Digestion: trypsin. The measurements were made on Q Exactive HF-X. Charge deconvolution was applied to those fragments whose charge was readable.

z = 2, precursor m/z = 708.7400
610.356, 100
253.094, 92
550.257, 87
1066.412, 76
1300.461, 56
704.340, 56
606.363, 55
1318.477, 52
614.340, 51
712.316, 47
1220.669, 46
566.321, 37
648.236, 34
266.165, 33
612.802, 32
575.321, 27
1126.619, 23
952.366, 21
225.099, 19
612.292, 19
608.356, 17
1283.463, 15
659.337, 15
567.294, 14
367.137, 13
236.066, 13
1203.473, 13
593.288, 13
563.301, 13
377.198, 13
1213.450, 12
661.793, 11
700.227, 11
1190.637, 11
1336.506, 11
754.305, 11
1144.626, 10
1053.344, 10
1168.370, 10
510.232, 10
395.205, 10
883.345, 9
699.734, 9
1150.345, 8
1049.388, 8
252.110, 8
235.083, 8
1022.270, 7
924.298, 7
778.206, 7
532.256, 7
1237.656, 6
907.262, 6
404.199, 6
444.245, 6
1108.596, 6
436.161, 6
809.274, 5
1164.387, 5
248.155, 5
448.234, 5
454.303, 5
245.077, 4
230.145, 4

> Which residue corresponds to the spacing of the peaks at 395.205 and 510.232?
The separation is 115.027, consistent with aspartate (D) at residue mass 115.027.

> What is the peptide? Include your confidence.
DHNS[+79.9663]EDEDEDK[+4.0251] (99%)

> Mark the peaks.
225.099 [a2], 235.083 [b2-H2O], 248.155 [y2-H2O], 253.094 [b2], 266.165 [y2], 367.137 [b3], 377.198 [y3-H2O], 395.205 [y3], 436.161 [b4-H3PO4], 510.232 [y4], 699.734 [prec-H2O(2+)], 700.227 [prec-NH3(2+)], 754.305 [y6], 778.206 [b6], 809.274 [b7-H3PO4], 883.345 [y7], 924.298 [b8-H3PO4], 952.366 [y8-H3PO4], 1022.270 [b8], 1053.344 [b9-H3PO4], 1066.412 [y9-H3PO4], 1164.387 [y9], 1168.370 [b10-H3PO4], 1203.473 [y10-H3PO4]